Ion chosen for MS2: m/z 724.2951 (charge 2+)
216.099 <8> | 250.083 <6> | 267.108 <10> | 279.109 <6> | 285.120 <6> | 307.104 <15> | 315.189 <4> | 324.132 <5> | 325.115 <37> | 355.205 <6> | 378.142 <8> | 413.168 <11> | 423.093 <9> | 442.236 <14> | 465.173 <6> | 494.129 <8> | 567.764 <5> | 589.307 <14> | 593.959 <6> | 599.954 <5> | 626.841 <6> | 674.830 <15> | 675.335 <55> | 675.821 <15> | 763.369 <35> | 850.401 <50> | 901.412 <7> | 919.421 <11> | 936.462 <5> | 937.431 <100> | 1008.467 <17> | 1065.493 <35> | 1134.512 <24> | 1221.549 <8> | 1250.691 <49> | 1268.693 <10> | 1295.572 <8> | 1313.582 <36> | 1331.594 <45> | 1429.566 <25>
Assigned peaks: 216.099 [b2], 285.120 [b3-H3PO4], 355.205 [y3], 423.093 [b4-NH3], 442.236 [y4], 494.129 [b5-NH3], 567.764 [y12-H3PO4^2+], 589.307 [y5], 763.369 [y7], 850.401 [y8], 919.421 [y9-H2O], 937.431 [y9], 1008.467 [y10], 1065.493 [y11], 1134.512 [y12-H3PO4], 1221.549 [y13-H3PO4]
Possible peptides:
#1 QSS(ph)GASSSSFSSSR(+6) [95%]
Modified residues: phosphorylation on S3 and a heavy SILAC label on R14
Backbone bonds with an ion: 9 of 13

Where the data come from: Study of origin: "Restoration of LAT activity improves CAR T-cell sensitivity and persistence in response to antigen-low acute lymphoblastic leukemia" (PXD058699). Material from Homo sapiens was analysed. The peptides result from digestion with trypsin. The measurements were made on Q Exactive HF-X. The peak lists were processed by MaxQuant, which moves fragments of known charge to their 1+ m/z.